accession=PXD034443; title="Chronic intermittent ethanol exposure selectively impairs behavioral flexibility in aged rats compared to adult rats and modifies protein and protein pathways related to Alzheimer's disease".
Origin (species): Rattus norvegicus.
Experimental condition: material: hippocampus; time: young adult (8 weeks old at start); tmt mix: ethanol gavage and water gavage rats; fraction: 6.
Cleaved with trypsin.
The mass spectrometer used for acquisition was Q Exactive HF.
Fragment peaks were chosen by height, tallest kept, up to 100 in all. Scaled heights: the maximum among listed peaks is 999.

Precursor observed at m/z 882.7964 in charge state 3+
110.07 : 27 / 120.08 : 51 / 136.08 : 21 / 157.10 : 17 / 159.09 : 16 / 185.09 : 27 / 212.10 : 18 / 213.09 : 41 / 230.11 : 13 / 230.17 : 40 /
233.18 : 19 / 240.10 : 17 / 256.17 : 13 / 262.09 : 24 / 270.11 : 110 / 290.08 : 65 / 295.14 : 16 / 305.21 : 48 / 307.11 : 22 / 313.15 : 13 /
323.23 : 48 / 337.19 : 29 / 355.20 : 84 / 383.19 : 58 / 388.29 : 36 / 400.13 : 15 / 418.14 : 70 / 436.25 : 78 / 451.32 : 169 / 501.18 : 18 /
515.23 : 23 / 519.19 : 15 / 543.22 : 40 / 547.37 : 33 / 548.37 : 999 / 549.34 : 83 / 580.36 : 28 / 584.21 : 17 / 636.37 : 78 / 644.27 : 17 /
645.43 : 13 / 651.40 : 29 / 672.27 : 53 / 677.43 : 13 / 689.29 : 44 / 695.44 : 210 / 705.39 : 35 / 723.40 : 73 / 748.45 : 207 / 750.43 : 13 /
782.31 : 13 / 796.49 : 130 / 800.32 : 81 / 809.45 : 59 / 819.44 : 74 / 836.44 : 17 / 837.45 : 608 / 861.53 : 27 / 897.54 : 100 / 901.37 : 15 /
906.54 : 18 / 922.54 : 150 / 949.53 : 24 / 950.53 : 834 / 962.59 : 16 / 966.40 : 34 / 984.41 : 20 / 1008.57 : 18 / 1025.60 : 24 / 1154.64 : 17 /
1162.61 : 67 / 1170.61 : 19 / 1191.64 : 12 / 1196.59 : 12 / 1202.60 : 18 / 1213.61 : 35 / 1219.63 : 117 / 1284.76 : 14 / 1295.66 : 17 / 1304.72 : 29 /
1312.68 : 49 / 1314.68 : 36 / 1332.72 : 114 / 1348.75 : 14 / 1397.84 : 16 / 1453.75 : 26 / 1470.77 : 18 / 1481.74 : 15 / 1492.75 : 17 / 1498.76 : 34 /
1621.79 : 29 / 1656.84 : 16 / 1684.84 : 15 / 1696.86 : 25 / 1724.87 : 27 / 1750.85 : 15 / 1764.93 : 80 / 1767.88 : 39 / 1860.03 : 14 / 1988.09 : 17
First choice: [TMTpro]-MLSSNIPDGIC[Carbamidomethyl]EQTTFPK[TMTpro] - secure, 99%
Modifications: a TMTpro tag on the N-terminus, carbamidomethylation on C11 and a TMTpro tag on K18 | Elemental formula: C103[13C]14H190N24[15N]4O36S2 | Monoisotopic mass: 2645.3690 Da | Precursor error: -0.6 ppm | Matched intensity: 75% | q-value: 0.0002 | Protein: Ankyrin 3 (Ank3, A0ABK0M8U1) | Position in protein: 2921-2938 | Neutral mass: 2645.367 Da
Fragment ions: 120.08 = Imm-F; 185.09 = int PD-CO; 212.10 = int QT-H2O; 213.09 = int PD; 230.11 = int QT; 262.09 = int C[Carbamidomethyl]E-CO; 270.11 = int PDG; 290.08 = int C[Carbamidomethyl]E; 305.21 = whole tag; 383.19 = int IPDG; 400.13 = int C[Carbamidomethyl]EQ-H2O; 418.14 = int C[Carbamidomethyl]EQ; 436.25 = b1; 451.32 = y1; 519.19 = int C[Carbamidomethyl]EQT; 543.22 = int PDGIC[Carbamidomethyl]; 548.37 = y2; 549.34 = b2; 636.37 = b3; 672.27 = int PDGIC[Carbamidomethyl]E; 677.43 = y3-H2O; 695.44 = y3; 705.39 = b4-H2O; 723.40 = b4; 796.49 = y4; 809.45 = a5; 819.44 = b5-H2O; 837.45 = b5; 897.54 = y5; 922.54 = a6; 950.53 = b6; 1008.57 = y6-NH3; 1025.60 = y6; 1154.64 = y7; 1162.61 = b8; 1191.64 = a9; 1202.60 = b9-NH3; 1219.63 = b9; 1304.72 = a10; 1314.68 = y8; 1332.72 = b10; 1492.75 = b11; 1621.79 = b12; 1696.86 = y12